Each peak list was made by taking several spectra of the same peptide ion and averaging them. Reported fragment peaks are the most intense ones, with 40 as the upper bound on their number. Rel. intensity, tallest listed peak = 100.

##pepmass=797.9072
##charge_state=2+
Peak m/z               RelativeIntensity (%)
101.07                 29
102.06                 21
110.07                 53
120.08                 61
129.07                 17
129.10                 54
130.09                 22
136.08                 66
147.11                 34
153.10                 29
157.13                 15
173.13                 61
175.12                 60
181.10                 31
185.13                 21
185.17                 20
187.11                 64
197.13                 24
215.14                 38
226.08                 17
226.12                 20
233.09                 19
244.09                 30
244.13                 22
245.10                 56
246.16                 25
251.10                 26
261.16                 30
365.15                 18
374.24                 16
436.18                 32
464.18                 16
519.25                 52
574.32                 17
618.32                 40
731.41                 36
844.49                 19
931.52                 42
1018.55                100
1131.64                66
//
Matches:
* AGGN(+0.98)YLSSLLVGSEAR (secure)
Modifications: deamidation on N4
Chemical formula: C68H111N19O25
Calculated monoisotopic mass: 1593.7999 Da
Matched intensity: 47%
Backbone bonds with an ion: 10 of 15
From protein: Branched-chain-amino-acid aminotransferase (ilvE, P0AB80)
Organism: Escherichia coli
Interpreted peaks:
* 175.12 = y1
* 246.16 = y2
* 519.25 = y5
* 618.32 = y6
* 731.41 = y7
* 844.49 = y8
* 931.52 = y9
* 1018.55 = y10
* 1131.64 = y11
* 129.07 = b2
* 464.18 = b5
* 101.07 = a2
* 436.18 = a5
* 226.12 = internal-VGS-H2O
* 244.13 = internal-VGS
* 102.06 = imm. E
* 136.08 = imm. Y

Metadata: The specimen is from Escherichia coli. Fragmentation was carried out by HCD.